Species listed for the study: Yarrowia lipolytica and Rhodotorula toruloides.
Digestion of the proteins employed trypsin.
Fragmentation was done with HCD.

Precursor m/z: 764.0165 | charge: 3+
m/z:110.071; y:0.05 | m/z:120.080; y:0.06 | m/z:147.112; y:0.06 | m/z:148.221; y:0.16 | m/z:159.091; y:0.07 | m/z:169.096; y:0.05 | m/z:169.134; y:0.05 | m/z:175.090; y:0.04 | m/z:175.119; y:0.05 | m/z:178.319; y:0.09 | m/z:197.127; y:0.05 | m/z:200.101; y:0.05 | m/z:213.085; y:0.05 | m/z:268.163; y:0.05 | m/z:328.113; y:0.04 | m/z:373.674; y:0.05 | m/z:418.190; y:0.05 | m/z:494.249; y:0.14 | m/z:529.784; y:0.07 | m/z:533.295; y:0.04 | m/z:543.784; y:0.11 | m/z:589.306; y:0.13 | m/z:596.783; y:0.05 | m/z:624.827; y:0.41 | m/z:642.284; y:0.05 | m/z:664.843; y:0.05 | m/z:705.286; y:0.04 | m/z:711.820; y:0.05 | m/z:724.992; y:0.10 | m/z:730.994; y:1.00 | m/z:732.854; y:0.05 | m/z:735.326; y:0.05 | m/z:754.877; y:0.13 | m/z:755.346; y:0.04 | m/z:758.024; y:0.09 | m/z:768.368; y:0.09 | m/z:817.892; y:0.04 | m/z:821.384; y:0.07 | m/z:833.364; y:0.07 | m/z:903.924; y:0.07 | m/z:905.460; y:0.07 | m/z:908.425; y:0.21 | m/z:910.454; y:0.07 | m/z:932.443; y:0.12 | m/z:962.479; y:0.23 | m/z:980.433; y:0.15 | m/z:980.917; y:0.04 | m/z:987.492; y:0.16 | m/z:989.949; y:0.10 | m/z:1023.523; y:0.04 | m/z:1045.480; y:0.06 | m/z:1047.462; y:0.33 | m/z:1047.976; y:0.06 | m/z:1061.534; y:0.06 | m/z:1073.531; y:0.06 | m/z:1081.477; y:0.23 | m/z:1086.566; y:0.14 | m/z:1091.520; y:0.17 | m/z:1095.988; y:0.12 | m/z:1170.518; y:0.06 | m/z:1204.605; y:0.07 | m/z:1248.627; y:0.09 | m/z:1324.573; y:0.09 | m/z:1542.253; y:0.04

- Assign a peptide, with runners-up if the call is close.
  VPDDGGDVLTEFHSFGEAGQGR
Est. probability: 0.99
Other candidates: none in contention

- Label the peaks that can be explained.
  175.119 y(1) +R
821.384 y(8)
908.425 y(9) +S
1045.480 y(10) +H
596.783 y(11)²⁺ +F
711.820 y(13)²⁺ +TE
768.368 y(14)²⁺ +L
817.892 y(15)²⁺ +V
903.924 y(17)²⁺ +GD
932.443 y(18)²⁺ +G
989.949 y(19)²⁺ +D
1047.462 y(20)²⁺ +D
1095.988 y(21)²⁺ +P
730.994 y(21)³⁺
197.127 b(2) +VP
735.326 b(14)²⁺
169.134 a(2)
758.024 p-H2O³⁺
328.113 internal PDD
110.071 immonium H
120.080 immonium F